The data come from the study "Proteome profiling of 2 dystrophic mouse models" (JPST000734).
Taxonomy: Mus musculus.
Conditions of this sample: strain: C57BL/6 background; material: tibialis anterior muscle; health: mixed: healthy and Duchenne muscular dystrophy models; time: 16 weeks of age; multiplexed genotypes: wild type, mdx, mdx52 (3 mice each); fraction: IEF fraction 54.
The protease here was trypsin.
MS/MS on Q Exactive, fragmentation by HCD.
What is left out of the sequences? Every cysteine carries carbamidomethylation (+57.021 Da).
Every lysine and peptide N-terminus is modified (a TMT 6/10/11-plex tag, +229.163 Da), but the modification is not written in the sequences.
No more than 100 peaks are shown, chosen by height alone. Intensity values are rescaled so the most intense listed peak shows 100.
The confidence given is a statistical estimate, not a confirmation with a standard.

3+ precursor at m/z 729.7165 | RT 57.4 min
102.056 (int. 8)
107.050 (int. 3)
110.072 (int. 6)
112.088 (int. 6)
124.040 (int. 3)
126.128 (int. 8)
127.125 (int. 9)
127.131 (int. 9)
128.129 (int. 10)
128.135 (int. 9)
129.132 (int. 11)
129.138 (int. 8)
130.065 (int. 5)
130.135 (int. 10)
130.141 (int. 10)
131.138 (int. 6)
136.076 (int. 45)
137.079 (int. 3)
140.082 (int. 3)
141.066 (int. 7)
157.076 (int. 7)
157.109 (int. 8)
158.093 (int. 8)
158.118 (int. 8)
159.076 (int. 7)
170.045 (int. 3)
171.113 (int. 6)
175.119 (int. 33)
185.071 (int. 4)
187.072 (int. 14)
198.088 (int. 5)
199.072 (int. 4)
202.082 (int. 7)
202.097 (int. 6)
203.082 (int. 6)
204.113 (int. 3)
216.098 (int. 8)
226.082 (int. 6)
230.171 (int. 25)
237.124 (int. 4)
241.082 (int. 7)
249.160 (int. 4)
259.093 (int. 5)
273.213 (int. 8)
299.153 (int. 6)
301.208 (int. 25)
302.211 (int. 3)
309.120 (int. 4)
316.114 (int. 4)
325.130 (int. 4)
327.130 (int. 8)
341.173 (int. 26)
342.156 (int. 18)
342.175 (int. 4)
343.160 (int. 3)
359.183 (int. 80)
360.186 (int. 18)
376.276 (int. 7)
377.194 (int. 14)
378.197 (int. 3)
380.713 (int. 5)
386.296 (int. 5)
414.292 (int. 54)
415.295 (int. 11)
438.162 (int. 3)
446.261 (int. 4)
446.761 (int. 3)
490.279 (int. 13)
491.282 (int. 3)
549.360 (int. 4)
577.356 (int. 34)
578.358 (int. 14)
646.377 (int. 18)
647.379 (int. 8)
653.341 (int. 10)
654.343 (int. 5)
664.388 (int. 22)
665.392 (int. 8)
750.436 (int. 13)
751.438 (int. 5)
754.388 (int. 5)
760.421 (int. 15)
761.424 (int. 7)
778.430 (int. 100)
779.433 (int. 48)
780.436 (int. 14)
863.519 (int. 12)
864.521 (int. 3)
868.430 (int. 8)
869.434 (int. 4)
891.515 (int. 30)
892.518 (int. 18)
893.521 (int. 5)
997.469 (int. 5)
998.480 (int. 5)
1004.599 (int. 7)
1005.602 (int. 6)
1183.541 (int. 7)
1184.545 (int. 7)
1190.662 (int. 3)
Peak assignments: 778.43 -> b5, 359.18 -> y2-H2O, 414.29 -> b2, 779.43 -> b5 isotope, 136.08 -> Imm-Y, 577.36 -> b3, 175.12 -> y1, 891.52 -> b6, 230.17 -> intact tag, 301.21 -> b1, 664.39 -> b4, 892.52 -> b6 isotope, 646.38 -> b4-H2O, 360.19 -> y2-H2O isotope, 760.42 -> b5-H2O, 780.44 -> b5 2nd isotope, 187.07 -> int. GE, 377.19 -> y2, 578.36 -> b3 isotope, 490.28 -> y3, 750.44 -> a5, 863.52 -> a6, 415.30 -> b2 isotope, 129.13 -> reporter ion, 128.13 -> reporter ion, 130.14 -> reporter ion, 653.34 -> y4, 130.14 -> reporter ion, 128.14 -> reporter ion, 127.13 -> reporter ion, 127.13 -> reporter ion, 665.39 -> b4 isotope, 273.21 -> a1, 157.11 -> y1-H2O, 129.14 -> reporter ion, 102.06 -> Imm-E, 126.13 -> reporter ion, 647.38 -> b4-H2O isotope, 158.09 -> y1-NH3, 868.43 -> y6, 216.10 -> int. NT, 1183.54 -> y9, 1004.60 -> b7, 241.08 -> int. EE-H2O, 761.42 -> b5-H2O isotope, 1184.55 -> y9 isotope, 159.08 -> int. GE-CO, 202.08 -> int. SN, 131.14 -> reporter ion, 112.09 -> Imm-R-NH3, 171.11 -> int. LG, 1005.60 -> b7 isotope, 893.52 -> b6 2nd isotope, 386.30 -> a2, 654.34 -> y4 isotope, 198.09 -> int. NT-H2O, 259.09 -> int. EE, 997.47 -> y7, 998.48 -> y7 isotope, 751.44 -> a5 isotope, 754.39 -> y5, 316.11 -> int. GEE, 549.36 -> a3, 869.43 -> y6 isotope, 137.08 -> Imm-Y isotope, 378.20 -> y2 isotope, 491.28 -> y3 isotope, 1190.66 -> b9, 302.21 -> b1 isotope, 864.52 -> a6 isotope
Match: ALYSNILGEENTYLW[Oxidation]R
Reliability: 90%
Not ruled out: none close
Theoretical neutral mass: 2186.1211 Da
Mass error: +3.0 ppm
Share of listed intensity explained: 85%
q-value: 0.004
Source protein: Solute carrier family 25 member 3 (Slc25a3, Q8VEM8)
Location: 141-156
Precursor neutral mass: 2186.128 Da
Residues the ladder does not order: G8-E9